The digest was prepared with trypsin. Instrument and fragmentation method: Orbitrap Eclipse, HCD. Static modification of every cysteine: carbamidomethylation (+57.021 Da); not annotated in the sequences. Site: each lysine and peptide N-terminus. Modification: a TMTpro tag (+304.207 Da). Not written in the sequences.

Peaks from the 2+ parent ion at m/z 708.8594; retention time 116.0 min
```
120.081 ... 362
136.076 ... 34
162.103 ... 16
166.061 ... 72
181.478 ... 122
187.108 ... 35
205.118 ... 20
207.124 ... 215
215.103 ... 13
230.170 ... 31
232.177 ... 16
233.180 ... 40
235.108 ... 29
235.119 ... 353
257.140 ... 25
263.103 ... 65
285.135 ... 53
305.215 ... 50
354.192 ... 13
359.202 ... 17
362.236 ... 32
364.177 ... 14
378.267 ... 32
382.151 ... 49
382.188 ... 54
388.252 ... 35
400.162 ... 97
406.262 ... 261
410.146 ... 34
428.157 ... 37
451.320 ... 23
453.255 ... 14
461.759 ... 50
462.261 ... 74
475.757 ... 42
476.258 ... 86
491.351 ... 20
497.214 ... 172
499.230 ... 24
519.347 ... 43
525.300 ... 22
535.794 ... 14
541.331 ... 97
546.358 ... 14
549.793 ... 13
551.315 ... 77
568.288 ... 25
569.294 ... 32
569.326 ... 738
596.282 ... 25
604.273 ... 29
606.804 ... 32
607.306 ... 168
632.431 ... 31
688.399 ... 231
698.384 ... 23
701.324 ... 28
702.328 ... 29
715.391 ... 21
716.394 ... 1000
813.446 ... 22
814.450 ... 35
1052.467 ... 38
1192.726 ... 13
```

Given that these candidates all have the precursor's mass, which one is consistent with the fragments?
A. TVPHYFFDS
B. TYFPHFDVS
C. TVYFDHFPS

TYFPHFDVS, labeled B. Counting the matched b and y ions gives 2 for A, 9 for B and 1 for C.

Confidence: very high, 98%
What each peak is: 716.394 b3; 569.326 b2; 120.081 immonium F; 235.119 internal PH; 406.262 b1; 688.399 a3; 207.124 internal PH-CO; 497.214 internal PHFD; 400.162 internal HFD; 541.331 a2; 551.315 b2-H2O; 263.103 internal FD; 382.188 internal FPH; 285.135 internal HF; 305.215 whole tag; 475.757 b5(2+); 187.108 y2-H2O; 136.076 immonium Y; 378.267 a1; 606.804 b7(2+); 604.273 y5; 235.108 internal FD-CO; 701.324 y6; 596.282 internal PHFDV; 257.140 internal HF-CO; 499.230 internal HFDV; 698.384 b3-H2O; 813.446 b4; 205.118 y2; 215.103 internal DV